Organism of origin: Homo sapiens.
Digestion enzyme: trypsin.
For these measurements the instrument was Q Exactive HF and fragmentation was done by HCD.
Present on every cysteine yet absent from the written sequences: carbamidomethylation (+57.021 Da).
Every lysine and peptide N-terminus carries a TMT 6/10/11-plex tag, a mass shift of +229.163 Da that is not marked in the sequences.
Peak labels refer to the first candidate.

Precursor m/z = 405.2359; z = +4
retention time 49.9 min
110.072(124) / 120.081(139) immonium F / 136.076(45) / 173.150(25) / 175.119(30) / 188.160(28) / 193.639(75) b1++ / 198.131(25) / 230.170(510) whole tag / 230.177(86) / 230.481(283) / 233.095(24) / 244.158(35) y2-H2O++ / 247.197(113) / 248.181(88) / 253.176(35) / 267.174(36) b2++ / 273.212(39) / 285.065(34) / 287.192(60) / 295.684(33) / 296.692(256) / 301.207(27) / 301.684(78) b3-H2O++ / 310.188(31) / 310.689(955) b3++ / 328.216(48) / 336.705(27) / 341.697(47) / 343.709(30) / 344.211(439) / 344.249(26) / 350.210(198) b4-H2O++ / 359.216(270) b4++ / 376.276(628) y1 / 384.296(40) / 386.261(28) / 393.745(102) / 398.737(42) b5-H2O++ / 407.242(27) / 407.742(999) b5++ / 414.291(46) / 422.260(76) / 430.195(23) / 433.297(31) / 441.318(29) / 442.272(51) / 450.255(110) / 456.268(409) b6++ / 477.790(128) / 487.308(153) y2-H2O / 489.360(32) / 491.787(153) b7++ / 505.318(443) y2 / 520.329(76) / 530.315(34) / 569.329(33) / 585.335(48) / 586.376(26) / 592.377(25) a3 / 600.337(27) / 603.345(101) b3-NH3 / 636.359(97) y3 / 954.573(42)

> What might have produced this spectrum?
RFSPPPAMEK
Confidence: 0.99

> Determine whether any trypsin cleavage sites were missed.
Missed cleavages: 1; C-terminal to R1.

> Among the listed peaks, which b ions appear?
b1, b2, b3, b4, b5, b6 and b7.

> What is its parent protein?
Pseudouridine-5'-phosphatase (PUDP, Q08623), residues 161 to 170.

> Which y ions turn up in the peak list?
y1, y2 and y3.